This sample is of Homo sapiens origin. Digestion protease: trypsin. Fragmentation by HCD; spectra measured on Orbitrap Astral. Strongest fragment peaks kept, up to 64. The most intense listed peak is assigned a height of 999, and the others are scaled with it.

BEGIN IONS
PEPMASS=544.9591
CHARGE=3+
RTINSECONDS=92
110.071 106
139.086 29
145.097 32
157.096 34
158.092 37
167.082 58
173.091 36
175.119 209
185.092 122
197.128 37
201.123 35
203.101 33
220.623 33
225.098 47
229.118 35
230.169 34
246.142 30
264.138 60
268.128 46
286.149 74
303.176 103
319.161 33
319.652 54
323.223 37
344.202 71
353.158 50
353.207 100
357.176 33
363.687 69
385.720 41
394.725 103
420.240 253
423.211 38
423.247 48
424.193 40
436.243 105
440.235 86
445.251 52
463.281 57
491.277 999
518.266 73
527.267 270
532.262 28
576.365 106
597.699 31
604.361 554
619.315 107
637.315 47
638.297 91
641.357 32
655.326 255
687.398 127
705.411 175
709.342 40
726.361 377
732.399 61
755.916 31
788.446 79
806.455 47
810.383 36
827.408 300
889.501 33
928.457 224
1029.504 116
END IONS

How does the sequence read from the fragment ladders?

The precursor, m/z 544.9591 with charge state 3+, has neutral mass 1631.855 Da.

y ions: C-terminus first, starting mass water plus a proton (19.018):
y1 175.119: +156.101 = R
y2 303.176: +128.057 = Q
y3 440.235: +137.059 = H
y4 527.267: +87.032 = S
y5 655.326: +128.059 = Q
y6 726.361: +71.035 = A
y7 827.408: +101.047 = T
y8 928.457: +101.049 = T
y9 1029.504: +101.047 = T
What remains between the final y ion and the whole peptide (MH+)? 603.36 = a gap (could be L/I + W, after taking off the terminal +304.21, in either order)

b ladder (N-terminus first), start = proton (1.007):
b1 420.240: +419.233 = D with the terminal +304.21
b2 491.277: +71.037 = A
b3 604.361: +113.084 = L/I
b4 705.411: +101.050 = T
b5 806.455: +101.044 = T

Peptide match (+304.21)-DAITTTAQSHQR; calc. mass 1631.855 Da. The masses do not tell L from I, so that choice is not read from the ladders.

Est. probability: 99%
Peak annotations: 491.277 b2; 604.361 b3; 726.361 y6; 827.408 y7; 527.267 y4; 655.326 y5; 420.240 b1; 928.457 y8; 175.119 y1; 705.411 b4; 687.398 b4-H2O; 185.092 int(TT-H2O); 1029.504 y9; 576.365 a3; 110.071 immonium H; 303.176 y2; 638.297 y5-NH3; 440.235 y3; 788.446 b5-H2O; 286.149 y2-NH3; 363.687 y6++; 264.138 y4++; 463.281 a2; 319.652 y5-NH3++; 353.158 int(QSH); 225.098 int(SH); 637.315 y5-H2O; 806.455 b5; 709.342 y6-NH3; 424.193 int(AQSH); 423.211 y3-NH3; 158.092 y1-NH3; 810.383 y7-NH3; 173.091 int(TA); 220.623 y3++; 319.161 y5-H2O++; 203.101 int(TT); 145.097 int(TA-CO)